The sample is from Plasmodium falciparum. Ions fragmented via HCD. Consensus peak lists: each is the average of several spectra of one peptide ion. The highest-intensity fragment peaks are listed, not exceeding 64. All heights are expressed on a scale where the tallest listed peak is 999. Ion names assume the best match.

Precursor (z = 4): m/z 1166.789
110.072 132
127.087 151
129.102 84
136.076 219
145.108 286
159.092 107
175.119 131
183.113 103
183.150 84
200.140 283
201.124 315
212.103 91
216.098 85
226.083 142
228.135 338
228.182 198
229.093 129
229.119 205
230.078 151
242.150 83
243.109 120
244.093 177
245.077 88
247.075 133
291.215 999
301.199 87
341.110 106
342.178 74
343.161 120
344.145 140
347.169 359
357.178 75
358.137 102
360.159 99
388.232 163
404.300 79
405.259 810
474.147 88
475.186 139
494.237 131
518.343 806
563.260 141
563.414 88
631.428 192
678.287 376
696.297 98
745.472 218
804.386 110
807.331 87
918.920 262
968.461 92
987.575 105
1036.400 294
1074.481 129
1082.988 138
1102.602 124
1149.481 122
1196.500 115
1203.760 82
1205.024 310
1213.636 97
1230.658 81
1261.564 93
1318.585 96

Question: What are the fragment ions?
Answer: tag ion (145.108), immonium W (159.092), IN-CO internal (200.140), DI-CO internal (201.124), EN-CO internal (216.098), EN-H2O internal (226.083), IN internal (228.135), DI internal (229.119), ND internal (230.078), IQ internal (242.150), NQ internal (243.109), EN internal (244.093), DE internal (245.077), MD internal (247.075), y1 (291.215), NDI internal (343.161), DLD internal (344.145), b2 (347.169), DIQ internal (357.178), QDN internal (358.137), IMD internal (360.159), y2-NH3 (388.232), y2 (405.259), DEND internal (474.147), MDLD internal (475.186), b3 (494.237), y3 (518.343), b4-H3PO4 (563.260), y4 (631.428), b5-H3PO4 (678.287), y5 (745.472), b11-H3PO4²⁺ (804.386), b6-H3PO4 (807.331), b13-H3PO4²⁺ (918.920), b14-H3PO4²⁺ (968.461), y7 (987.575), b8-H3PO4 (1036.400), b16-H3PO4²⁺ (1082.988), y8 (1102.602), b9-H3PO4 (1149.481), b17²⁺ (1196.500), b18-H3PO4²⁺ (1205.024), y9-NH3 (1213.636), y9 (1230.658), b19-H3PO4²⁺ (1261.564), b20-H3PO4²⁺ (1318.585)

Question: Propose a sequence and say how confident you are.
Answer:
#1 (+144.10)-SDFS(+79.97)DENDIWK(+144.10)NDVNDEDINIMDLDIQDNQNILNK(+144.10), probability 0.99

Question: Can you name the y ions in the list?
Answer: y1, y2, y3, y4, y5, y7, y8 and y9.

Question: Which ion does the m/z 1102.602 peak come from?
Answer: The peak at m/z 1102.602 comes from y8, that is, the last 8 residues (DNQNILNK), charge 1+.

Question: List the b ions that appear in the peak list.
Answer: b2, b3 and b17.